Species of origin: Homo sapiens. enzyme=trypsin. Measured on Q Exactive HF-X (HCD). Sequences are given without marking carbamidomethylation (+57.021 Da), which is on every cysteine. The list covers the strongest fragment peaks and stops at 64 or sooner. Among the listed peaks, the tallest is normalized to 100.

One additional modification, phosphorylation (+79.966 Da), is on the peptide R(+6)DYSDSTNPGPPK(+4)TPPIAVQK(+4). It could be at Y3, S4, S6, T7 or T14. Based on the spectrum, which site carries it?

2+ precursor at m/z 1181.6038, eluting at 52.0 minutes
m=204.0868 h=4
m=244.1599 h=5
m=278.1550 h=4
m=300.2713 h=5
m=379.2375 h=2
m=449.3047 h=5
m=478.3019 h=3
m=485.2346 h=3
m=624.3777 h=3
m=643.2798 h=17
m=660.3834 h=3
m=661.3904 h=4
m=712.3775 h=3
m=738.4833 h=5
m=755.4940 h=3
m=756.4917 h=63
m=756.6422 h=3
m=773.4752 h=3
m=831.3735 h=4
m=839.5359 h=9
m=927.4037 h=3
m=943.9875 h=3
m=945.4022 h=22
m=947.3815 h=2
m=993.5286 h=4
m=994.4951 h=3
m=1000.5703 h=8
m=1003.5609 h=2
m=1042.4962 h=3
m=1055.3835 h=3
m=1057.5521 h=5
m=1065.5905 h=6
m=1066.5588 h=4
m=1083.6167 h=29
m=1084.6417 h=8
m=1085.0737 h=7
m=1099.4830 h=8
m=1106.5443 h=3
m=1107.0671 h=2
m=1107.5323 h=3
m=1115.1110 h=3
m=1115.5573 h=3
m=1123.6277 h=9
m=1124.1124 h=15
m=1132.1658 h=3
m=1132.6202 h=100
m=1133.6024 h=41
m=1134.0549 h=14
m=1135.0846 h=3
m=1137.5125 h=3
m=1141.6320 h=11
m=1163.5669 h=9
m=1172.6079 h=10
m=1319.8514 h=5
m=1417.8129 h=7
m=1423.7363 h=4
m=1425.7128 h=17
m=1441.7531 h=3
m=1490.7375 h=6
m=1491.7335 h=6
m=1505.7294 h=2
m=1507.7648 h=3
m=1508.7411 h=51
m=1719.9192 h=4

Judged by b8 at 945.4022, b10 at 1099.4830 and b13 at 1425.7128, the fit is to T14 and not to T7. Putting the modification on T14 matches b8 at 945.4022, b10 at 1099.4830 and b13 at 1425.7128; putting it on S6 does not. For b5 at 643.2798, b8 at 945.4022 and b13 at 1425.7128, T14 gives a match and placement on S4 gives none. The site is T14: R(+6)DYSDSTNPGPPK(+4)T(ph)PPIAVQK(+4).

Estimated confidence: near certain
Labelled peaks: 278.1550 [b2], 379.2375 [PPIA internal], 449.3047 [y4], 478.3019 [PPIAV internal], 643.2798 [b5], 756.4917 [y7], 831.3735 [b7], 839.5359 [y8-H3PO4], 927.4037 [b8-H2O], 943.9875 [b18-H3PO4(2+)], 945.4022 [b8], 993.5286 [b19-H3PO4(2+)], 1042.4962 [b19(2+)], 1057.5521 [b20-H3PO4(2+)], 1099.4830 [b10], 1106.5443 [b20(2+)], 1132.6202 [prec-H3PO4(2+)], 1172.6079 [prec-H2O(2+)], 1319.8514 [y13-H3PO4], 1417.8129 [y13], 1425.7128 [b13], 1508.7411 [b14-H3PO4], 1719.9192 [y16]